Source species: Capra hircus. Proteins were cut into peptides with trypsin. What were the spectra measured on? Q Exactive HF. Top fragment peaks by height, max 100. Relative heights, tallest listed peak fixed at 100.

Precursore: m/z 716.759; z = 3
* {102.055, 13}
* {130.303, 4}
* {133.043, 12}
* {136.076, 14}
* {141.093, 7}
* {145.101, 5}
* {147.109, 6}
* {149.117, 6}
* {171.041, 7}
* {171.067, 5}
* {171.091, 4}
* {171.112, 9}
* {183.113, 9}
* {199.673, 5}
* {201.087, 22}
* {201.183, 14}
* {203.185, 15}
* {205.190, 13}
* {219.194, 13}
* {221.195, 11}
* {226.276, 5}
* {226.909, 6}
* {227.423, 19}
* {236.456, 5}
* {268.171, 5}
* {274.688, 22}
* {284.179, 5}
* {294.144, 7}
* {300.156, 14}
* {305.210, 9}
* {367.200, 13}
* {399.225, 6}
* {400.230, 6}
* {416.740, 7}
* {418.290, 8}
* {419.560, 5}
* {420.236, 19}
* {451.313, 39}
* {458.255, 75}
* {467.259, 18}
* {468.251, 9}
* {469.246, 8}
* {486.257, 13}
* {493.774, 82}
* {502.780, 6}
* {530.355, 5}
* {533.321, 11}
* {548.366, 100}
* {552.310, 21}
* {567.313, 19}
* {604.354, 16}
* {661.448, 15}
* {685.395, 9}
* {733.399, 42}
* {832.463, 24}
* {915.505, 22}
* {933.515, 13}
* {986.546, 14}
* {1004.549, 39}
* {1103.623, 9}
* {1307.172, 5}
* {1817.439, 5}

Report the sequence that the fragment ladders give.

With a charge of 3+, the precursor at m/z 716.759 amounts to 2147.255 Da as a neutral molecule.

Take water plus a proton (19.018) as the start and read the y series from the C-terminus:
y1 451.313: +432.295 = K(+304.21)
y2 548.366: +97.053 = P
y3 661.448: +113.082 = L/I
The last y ion falls 1486.81 short of MH+, which corresponds to a gap (residues unknown)

b series, N-terminal end first, starting from the mass of a proton (1.007):
b1 420.236: +419.229 = D with the terminal +304.21
b2 533.321: +113.085 = L/I
b3 604.354: +71.033 = A
b4 733.399: +129.045 = E
b5 832.463: +99.064 = V
b6 933.515: +101.052 = T
b7 1004.549: +71.034 = A
b8 1103.623: +99.074 = V

Given the precursor mass, the b ion at 1103.623 and the y ion at 661.448 break bonds that are 384.20 apart: a gap (residues unknown)

Together the steps give [+304.2054]-DLAEVTAV{384.20}LPK[+304.2054], with each open stretch written as its mass. Any L could be I.

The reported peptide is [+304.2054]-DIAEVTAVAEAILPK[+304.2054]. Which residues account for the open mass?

The gap of 384.20 is AEAI, calculated 384.201.
The peptide's calculated mass is 2147.266 Da.

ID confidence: confident
Ion assignments: 102.055 imm. E | 274.688 y2²⁺ | 305.210 cleaved tag | 420.236 b1 | 451.313 y1 | 530.355 y2-H2O | 533.321 b2 | 548.366 y2 | 604.354 b3 | 661.448 y3 | 733.399 b4 | 832.463 b5 | 915.505 b6-H2O | 933.515 b6 | 986.546 b7-H2O | 1004.549 b7 | 1103.623 b8